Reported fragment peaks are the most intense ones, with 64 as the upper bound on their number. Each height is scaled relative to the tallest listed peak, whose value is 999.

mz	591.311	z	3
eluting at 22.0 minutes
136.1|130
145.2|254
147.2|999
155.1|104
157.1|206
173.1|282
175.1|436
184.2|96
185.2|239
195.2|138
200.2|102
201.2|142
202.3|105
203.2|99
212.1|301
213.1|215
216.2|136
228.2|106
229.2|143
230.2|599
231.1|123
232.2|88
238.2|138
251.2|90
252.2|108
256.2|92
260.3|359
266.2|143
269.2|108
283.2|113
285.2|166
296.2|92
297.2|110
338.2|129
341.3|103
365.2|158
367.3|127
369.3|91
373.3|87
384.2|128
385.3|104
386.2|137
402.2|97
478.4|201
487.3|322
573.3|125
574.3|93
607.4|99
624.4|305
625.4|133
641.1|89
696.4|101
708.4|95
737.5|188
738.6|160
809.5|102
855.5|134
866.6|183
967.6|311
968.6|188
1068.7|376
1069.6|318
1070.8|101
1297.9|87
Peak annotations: y1 (147.2); b2-H2O (157.1); b2 (175.1); y2 (260.3); b3-H2O (285.2); y6^2 (369.3); y3 (373.3); b4-H2O (386.2); y4 (487.3); y5-NH3 (607.4); y5 (624.4); y5 13C (625.4); y6 (737.5); y7 (866.6); y8 (967.6); y8 13C (968.6); y9 (1068.7); y9 13C (1069.6); y11 (1297.9)
Interpretation: SSQTATQTTELHNIIK
Estimated probability: 99%
PTMs: none | Chemical formula: C74H126N22O28 | Theoretical neutral mass: 1770.9112 Da | Cleavages seen: 11 of 15 | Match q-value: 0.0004 | Source protein: Heat shock protein 75 kDa, mitochondrial (LOC550968, A0A7M7RA97) | Protein positions: 50-65 | Species: Apis mellifera | Cleavage: one end was not made by the enzyme

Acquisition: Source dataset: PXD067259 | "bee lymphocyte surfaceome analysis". The sample was taken from Apis mellifera. Experimental condition: material: hemocytes; extract: cell-surface tryptic shaving peptides. The proteins underwent trypsin digestion. Spectra from Orbitrap Exploris 240, fragmentation method HCD. Fragment m/z values are accurate only to about 0.5.